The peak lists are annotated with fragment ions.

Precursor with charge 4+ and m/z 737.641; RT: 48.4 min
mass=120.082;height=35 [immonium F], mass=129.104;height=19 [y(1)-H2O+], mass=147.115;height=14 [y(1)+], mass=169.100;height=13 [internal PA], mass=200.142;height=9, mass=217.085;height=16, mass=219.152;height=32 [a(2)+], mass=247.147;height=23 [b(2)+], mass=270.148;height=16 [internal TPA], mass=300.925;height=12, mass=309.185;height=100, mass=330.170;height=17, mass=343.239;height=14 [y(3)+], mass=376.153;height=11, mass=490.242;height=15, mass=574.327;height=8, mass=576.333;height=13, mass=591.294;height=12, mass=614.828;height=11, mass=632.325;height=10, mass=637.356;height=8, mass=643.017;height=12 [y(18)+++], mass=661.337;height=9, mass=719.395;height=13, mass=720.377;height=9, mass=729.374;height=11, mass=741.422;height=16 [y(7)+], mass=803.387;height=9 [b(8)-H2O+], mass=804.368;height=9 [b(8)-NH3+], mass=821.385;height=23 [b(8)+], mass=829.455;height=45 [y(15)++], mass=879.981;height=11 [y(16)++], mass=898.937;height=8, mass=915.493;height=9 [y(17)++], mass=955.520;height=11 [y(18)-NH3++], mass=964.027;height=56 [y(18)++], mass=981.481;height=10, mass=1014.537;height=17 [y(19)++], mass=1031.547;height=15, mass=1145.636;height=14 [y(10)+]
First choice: VFGTTSNNVTPATPNTSIFEKPATEPVK
Estimated confidence: high
Competing matches: none
Elemental formula: C131H207N33O44
Share of listed intensity explained: 56%
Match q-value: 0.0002
Precursor neutral mass: 2946.535 Da

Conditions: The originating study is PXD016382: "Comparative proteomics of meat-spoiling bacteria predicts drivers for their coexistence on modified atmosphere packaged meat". Experimental condition: material: bacterial cells; medium: meat simulation medium; time: exponential growth phase. The protease used was trypsin. Precursors were fragmented using HCD; instrument: Q Exactive HF-X.